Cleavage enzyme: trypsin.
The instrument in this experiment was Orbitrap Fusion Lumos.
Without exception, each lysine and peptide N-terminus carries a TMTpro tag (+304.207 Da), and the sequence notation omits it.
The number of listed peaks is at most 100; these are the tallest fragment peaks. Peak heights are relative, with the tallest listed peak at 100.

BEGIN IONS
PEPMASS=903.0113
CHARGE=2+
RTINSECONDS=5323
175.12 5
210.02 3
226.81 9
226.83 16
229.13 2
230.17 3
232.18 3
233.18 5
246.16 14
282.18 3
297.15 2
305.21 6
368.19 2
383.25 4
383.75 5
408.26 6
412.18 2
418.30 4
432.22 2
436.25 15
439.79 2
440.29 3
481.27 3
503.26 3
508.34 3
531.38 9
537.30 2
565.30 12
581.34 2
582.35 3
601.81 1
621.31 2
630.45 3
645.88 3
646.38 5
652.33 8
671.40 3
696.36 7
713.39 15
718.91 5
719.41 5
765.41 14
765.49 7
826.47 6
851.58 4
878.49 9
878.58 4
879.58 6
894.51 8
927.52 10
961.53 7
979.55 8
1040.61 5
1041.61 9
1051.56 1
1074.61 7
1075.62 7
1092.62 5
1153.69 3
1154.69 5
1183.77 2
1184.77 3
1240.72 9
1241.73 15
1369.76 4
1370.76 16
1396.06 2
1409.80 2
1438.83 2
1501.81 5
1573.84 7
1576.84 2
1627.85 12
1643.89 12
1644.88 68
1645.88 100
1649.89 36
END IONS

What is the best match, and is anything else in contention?
- MESLLTLPLAGEAR - 0.99

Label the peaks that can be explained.
713.39 (y7); 436.25 (b1); 246.16 (y2); 765.41 (b4); 565.30 (b2); 927.52 (y9); 1240.72 (y12); 878.49 (b5); 652.33 (b3); 979.55 (b6); 1075.62 (b7-H2O isotope); 696.36 (y7-NH3); 961.53 (b6-H2O); 1074.61 (b7-H2O); 408.26 (a1); 305.21 (tag ion); 826.47 (y8); 175.12 (y1); 1040.61 (y10); 1092.62 (b7); 1369.76 (y13); 1153.69 (y11); 503.26 (y5); 282.18 (internal PLA); 432.22 (y4); 229.13 (y2-NH3); 537.30 (a2)